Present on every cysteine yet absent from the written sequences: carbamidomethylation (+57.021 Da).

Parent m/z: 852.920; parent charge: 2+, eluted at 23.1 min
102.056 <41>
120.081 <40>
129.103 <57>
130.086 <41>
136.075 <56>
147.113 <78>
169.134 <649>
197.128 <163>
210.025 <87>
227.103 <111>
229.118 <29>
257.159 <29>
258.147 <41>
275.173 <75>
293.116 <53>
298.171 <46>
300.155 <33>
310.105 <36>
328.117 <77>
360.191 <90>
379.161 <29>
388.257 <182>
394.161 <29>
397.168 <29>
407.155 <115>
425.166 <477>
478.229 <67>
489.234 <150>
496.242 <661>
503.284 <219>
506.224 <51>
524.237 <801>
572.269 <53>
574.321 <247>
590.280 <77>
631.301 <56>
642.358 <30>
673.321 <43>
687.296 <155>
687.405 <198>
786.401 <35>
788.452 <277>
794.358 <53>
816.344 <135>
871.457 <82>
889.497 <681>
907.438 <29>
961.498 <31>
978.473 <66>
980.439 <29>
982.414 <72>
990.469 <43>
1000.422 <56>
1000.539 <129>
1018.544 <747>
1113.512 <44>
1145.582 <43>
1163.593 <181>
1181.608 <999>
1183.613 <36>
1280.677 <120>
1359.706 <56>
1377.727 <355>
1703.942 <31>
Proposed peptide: (-17.03)-QSEPVYETTLADLQK
Confidence in the match: almost certain, 99%
Mods: cyclisation to pyroglutamate on the N-terminus
Elemental formula: C75H117N17O28
Theoretical neutral mass: 1703.8254 Da
Intensity explained: 90%
Cleavages seen: 12 of 14
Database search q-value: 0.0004
Measured neutral mass: 1703.825 Da
Stretches of unproven order: Q1-E3
Assignments: 1181.608: y10; 524.237: b5; 1018.544: y9; 889.497: y8; 496.242: a5; 169.134: int. PV-CO; 425.166: b4; 1377.727: y12; 788.452: y7; 574.321: y5; 503.284: y4; 687.405: y6; 388.257: y3; 1163.593: y10-H2O; 197.128: int. PV; 687.296: b6; 489.234: int. EPVY; 816.344: b7; 1000.539: y9-H2O; 1280.677: y11; 407.155: b4-H2O; 227.103: int. EP; 360.191: int. PVY; 147.113: y1; 328.117: b3; 590.280: int. PVYET; 275.173: y2; 129.103: y1-H2O; 136.075: immonium Y; 1359.706: y12-H2O; 1000.422: b9-H2O; 293.116: int. YE; 506.224: b5-H2O; 1113.512: b10-H2O; 102.056: immonium E; 130.086: y1-NH3; 258.147: y2-NH3; 310.105: b3-H2O; 300.155: int. LAD; 229.118: int. DL; 394.161: int. YET; 257.159: y2-H2O

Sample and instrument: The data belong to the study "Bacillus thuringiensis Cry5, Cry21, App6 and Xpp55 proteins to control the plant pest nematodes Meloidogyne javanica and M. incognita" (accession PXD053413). The sample derives from Bacillus thuringiensis. The study tested the toxicity of Bacillus thuringiensis crystal proteins (Cry5, Cry21, App6, Xpp55) against the root-knot nematodes Meloidogyne javanica and M. incognita, in vitro and in planta with wild Bt strains. A single proteomic run was acquired, probably to identify the crystal proteins of a Bt strain. The digest was prepared with trypsin. The peptides were measured on TripleTOF 6600.